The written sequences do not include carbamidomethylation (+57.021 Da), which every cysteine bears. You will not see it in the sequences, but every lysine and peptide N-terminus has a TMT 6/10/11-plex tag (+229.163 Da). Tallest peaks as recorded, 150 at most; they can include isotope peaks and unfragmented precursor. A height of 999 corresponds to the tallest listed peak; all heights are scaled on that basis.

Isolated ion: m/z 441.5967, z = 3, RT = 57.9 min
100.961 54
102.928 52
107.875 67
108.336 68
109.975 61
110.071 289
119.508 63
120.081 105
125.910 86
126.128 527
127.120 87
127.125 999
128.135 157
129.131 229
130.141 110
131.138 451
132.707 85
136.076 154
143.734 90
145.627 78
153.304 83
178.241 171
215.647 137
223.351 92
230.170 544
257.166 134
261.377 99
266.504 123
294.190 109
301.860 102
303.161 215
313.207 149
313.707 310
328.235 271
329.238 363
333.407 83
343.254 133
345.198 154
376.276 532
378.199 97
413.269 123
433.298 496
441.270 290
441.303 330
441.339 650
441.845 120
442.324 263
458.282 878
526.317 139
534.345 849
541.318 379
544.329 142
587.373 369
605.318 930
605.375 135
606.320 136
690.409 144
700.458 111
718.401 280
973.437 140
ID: DIM(+15.99)LATGK
Assignment confidence: very high, 99%
Alternatives: none found
Chemical formula: C52[13C]8H105N11[15N]2O17S | Error: +0.1 ppm | Intensity explained: 58% | Backbone bonds with an ion: 7 of 7 | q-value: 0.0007 | Organism: Felis catus | Neutral mass: 1321.768 Da
Fragment annotation: 126.128 [reporter], 127.120 [reporter], 127.125 [reporter], 128.135 [reporter], 129.131 [reporter], 130.141 [reporter], 131.138 [reporter], 230.170 [whole tag], 294.190 [y4-18^2], 345.198 [b1], 376.276 [y1], 433.298 [y2], 458.282 [b2], 534.345 [y3], 541.318 [b3-64], 587.373 [y4-18], 605.318 [b3], 606.320 [b3 M+1], 690.409 [a4], 700.458 [y5-18], 718.401 [b4]

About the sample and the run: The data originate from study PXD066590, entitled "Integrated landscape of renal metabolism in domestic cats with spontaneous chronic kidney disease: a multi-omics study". The sample material stems from Felis catus. Sample conditions: material: kidney medulla. Digest: trypsin. Spectra were acquired on Orbitrap Fusion Lumos.